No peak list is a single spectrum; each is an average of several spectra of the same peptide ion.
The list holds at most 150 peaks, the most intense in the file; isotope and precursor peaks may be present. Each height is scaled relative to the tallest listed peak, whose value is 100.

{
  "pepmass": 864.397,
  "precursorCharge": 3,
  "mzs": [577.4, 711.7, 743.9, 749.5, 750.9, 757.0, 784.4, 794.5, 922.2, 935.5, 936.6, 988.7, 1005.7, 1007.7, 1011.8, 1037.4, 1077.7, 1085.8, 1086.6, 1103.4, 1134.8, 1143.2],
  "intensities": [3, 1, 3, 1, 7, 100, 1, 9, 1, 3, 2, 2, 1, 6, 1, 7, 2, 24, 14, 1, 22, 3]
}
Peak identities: 577.4 [y(5)]; 743.9 [y(14)-H3PO4(2+)]; 757.0 [y(20)(3+)]; 794.5 [y(21)(3+) or y(22)-H3PO4(3+)]; 935.5 [y(9)]; 936.6 [y(9) 13C]; 988.7 [y(18)-H3PO4(2+)]; 1007.7 [b(9)]; 1085.8 [y(20)-H3PO4(2+) or y(19)(2+)]; 1134.8 [y(20)(2+)]
Putative peptide: IPLPPSWTDNPRDS(ph)GEGDTTSLR
Conf.: 65%
Not ruled out: IPLPPS(ph)WTDNPRDSGEGDTTSLR (15%); IPLPPSWT(ph)DNPRDSGEGDTTSLR (10%); another sequence or form (10%)
Same sequence; the site is what is uncertain.

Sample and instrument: Sampled organism(s): Plasmodium falciparum. How were the ions fragmented? By CID. The fragment scans are low resolution (about ±0.5 m/z).